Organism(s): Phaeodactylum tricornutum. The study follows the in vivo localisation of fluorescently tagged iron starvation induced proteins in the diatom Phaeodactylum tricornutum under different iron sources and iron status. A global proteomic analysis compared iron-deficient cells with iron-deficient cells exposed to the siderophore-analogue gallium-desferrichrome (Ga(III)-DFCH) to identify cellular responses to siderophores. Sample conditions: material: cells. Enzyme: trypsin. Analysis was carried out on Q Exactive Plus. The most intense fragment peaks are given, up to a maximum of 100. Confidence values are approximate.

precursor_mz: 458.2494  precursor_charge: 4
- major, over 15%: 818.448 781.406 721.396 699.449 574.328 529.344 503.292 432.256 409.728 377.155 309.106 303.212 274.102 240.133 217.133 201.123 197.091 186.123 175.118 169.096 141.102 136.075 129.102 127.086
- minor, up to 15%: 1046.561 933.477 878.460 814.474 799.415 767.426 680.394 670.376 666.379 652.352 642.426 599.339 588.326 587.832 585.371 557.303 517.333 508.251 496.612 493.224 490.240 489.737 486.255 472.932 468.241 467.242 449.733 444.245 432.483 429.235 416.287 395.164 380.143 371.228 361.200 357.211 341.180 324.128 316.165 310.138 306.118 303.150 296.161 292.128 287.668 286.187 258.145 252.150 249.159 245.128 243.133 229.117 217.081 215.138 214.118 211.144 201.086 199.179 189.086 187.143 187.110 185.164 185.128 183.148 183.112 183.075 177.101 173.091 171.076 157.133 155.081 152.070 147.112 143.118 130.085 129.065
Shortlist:
#1 NVEALEKLDPFAAEKR	very high, 99%
Theoretical neutral mass: 1828.9683 Da
Precursor mass error: +0.1 ppm
Matched intensity: 55%
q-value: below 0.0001
From protein: Large ribosomal subunit protein uL4 C-terminal domain-containing protein (PHATRDRAFT_51018, B7G1Y6)
Order not fixed by the main ion series: N1-V2
Fragment ions:
ion	m/z
AL-CO internal	157.133
EA-CO internal	173.091
y1	175.118
EA-H2O internal	183.075
AL internal	185.128
a2	186.123
b2-NH3	197.091
EA internal	201.086
VE-CO internal	201.123
b2	214.118
LE-CO internal	215.138
PF-CO internal	217.133
VE internal	229.117
EK-H2O internal	240.133
LE internal	243.133
PF internal	245.128
y4^2	252.150
EK internal	258.145
y2-NH3	286.187
y5^2	287.668
y2	303.212
PFA internal	316.165
KLD internal	357.211
y6^2	361.200
LEK internal	371.228
y7^2	409.728
y3	432.256
y8^2	467.242
y12^3	472.932
EKLD internal	486.255
y13^3	496.612
y4	503.292
y5-NH3	557.303
y5	574.328
y10^2	587.832
y11^2	652.352
y6	721.396
y7	818.448
y8	933.477
y9	1046.561